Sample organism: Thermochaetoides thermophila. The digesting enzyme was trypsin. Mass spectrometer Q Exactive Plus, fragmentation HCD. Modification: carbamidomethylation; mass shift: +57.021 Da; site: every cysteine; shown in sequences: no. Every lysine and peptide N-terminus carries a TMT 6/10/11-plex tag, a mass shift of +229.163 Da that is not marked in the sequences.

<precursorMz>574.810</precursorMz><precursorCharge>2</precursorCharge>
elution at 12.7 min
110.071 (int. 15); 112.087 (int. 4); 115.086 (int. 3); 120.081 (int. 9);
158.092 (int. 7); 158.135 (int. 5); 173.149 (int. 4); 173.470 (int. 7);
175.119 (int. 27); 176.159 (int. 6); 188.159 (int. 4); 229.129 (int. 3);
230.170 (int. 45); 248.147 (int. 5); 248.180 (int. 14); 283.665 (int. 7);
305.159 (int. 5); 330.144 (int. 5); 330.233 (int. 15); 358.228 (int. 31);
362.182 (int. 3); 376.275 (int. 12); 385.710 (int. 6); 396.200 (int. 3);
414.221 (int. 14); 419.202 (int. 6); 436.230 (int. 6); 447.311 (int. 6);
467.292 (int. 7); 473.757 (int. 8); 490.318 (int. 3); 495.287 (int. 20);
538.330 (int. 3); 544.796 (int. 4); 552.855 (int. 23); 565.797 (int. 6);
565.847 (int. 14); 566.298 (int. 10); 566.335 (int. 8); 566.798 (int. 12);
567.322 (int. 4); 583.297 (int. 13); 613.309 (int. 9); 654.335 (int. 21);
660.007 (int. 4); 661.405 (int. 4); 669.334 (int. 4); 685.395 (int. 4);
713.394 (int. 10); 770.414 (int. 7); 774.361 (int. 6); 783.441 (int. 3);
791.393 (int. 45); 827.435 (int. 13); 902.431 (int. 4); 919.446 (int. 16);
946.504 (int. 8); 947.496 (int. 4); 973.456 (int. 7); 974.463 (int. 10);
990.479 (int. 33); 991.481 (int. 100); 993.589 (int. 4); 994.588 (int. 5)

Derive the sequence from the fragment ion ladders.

Precursor neutral mass is 1147.605 Da (m/z 574.810, charge state 2+).

y series, read from the C-terminus, beginning at water plus a proton (19.018):
y1 175.119: +156.101 = R
y ion 436.230: +261.111 = possibly F + N
y ion 583.297: +147.067 = F
y ion 654.335: +71.038 = A
y ion 791.393: +137.058 = H
Subtracting the last y ion from MH+: 357.22 = Q with the terminal +229.16

In the b series, reading runs from the N-terminus and begins at a proton (1.007):
b1 358.228: +357.221 = Q with the terminal +229.16
b2 495.287: +137.059 = H
b4 713.394: +218.107 = possibly A + F
b5 770.414: +57.020 = G
b6 827.435: +57.021 = G
Difference between MH+ less water and the last b ion: 303.17 = possibly F + R

Given the precursor mass, the b ion at 827.435 and the y ion at 175.119 break bonds that are 147.07 apart: F

The matched sequence, QHAFGGFR, has a theoretical mass of 1147.609 Da.

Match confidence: very high
Fragment annotation:
- Imm-H, 110.071
- Imm-R-NH3, 112.087
- Imm-F, 120.081
- y1-NH3, 158.092
- y1, 175.119
- whole tag, 230.170
- y2-NH3, 305.159
- a1, 330.233
- b1, 358.228
- y3-NH3, 362.182
- b5(2+), 385.710
- y7(2+), 396.200
- b6(2+), 414.221
- y4-NH3, 419.202
- y4, 436.230
- a2, 467.292
- b2, 495.287
- a3, 538.330
- precursor-NH3(2+), 566.298
- precursor-NH3(2+) iso1, 566.798
- y5, 583.297
- y6, 654.335
- a4, 685.395
- b4, 713.394
- b5, 770.414
- y7-NH3, 774.361
- y7, 791.393
- b6, 827.435